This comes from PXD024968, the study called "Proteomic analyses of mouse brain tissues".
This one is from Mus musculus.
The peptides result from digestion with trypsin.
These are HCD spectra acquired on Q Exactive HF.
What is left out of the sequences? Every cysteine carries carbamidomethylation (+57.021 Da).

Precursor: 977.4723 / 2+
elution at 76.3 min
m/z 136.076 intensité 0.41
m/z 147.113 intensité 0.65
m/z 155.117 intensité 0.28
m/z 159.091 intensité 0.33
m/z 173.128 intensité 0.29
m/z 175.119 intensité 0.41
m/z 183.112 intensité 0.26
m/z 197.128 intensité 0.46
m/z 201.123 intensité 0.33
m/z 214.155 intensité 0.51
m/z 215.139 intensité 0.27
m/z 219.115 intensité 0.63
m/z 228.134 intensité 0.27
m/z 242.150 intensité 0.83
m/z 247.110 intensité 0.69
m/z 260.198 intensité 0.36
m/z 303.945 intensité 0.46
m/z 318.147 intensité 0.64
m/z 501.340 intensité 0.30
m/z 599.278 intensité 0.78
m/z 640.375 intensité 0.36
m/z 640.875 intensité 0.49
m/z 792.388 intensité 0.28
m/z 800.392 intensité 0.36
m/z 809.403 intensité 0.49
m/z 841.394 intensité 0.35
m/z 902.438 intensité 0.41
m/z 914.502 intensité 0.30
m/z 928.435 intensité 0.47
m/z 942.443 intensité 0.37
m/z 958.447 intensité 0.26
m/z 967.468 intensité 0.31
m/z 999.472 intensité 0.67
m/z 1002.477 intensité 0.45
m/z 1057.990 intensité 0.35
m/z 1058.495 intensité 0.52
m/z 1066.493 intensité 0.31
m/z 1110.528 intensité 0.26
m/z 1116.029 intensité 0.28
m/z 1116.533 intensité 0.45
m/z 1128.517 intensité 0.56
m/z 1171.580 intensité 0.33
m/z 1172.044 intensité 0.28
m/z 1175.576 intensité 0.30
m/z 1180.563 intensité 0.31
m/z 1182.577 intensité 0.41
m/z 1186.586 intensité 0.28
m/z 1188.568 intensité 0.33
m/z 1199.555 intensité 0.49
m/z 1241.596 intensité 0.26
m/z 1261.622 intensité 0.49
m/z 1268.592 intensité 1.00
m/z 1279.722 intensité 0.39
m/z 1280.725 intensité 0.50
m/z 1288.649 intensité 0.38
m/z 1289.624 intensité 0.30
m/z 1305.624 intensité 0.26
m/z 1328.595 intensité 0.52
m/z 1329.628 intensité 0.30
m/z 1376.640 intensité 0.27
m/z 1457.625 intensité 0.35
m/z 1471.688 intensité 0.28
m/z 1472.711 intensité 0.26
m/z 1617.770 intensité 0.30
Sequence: LQAALEEAEASLEHEEGK
Reliability: 50%
Also possible: IQAALEEAEASLEHEEGK [50%]
Leucine and isoleucine cannot be told apart here.
Neutral mass: 1952.930 Da
Marked peaks, taking the likeliest candidate:
| m/z | ion |
|---|---|
| 147.113 | y1 |
| 214.155 | a2 |
| 242.150 | b2 |
| 599.278 | y5 |
| 809.403 | b8-NH3 |
| 928.435 | y8 |
| 999.472 | y9 |
| 1128.517 | y10 |
| 1199.555 | y11 |
| 1328.595 | y12 |
| 1457.625 | y13 |